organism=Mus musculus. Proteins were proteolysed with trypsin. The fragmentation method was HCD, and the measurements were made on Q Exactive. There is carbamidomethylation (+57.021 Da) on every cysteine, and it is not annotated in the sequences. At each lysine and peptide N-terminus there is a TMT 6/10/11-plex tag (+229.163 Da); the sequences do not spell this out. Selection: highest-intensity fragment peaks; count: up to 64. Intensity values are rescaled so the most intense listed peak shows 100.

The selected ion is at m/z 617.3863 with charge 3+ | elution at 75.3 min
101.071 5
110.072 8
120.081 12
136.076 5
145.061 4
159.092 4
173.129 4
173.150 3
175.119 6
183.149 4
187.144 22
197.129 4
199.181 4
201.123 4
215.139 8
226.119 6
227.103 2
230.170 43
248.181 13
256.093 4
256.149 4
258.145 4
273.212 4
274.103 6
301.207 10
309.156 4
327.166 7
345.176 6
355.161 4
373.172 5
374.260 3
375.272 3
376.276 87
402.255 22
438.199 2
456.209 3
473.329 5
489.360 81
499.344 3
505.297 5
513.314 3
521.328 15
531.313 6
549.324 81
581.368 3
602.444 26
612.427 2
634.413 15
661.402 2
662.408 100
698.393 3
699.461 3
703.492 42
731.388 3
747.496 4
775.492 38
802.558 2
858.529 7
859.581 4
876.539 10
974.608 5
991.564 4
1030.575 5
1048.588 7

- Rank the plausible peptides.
  ATFIITN[Deamidated]GVTLLK
Conf.: 99%

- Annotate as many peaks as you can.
  662.408 → b4
376.276 → y1
549.324 → b3
489.360 → y2
230.170 → whole tag
703.492 → y4
775.492 → b5
602.444 → y3
402.255 → b2
187.144 → int. IT-CO
634.413 → a4
521.328 → a3
120.081 → F immonium
876.539 → b6
301.207 → b1
215.139 → int. IT
858.529 → b6-H2O
1048.588 → b8
531.313 → b3-H2O
274.103 → int. TN[Deamidated]G
1030.575 → b8-H2O
974.608 → y7
373.172 → int. TN[Deamidated]GV
859.581 → y6
201.123 → int. VT
256.093 → int. TN[Deamidated]G-H2O
173.129 → int. VT-CO
273.212 → a1
747.496 → a5
258.145 → int. GVT
991.564 → b7
197.129 → int. IT-H2O
374.260 → a2
802.558 → y5

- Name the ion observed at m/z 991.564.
  You are looking at b7 at m/z 991.564, which corresponds to the first 7 residues (ATFIITN), charge 1+.

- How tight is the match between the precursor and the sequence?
  The m/z should be 617.3850 in theory, so the error is +2.2 ppm.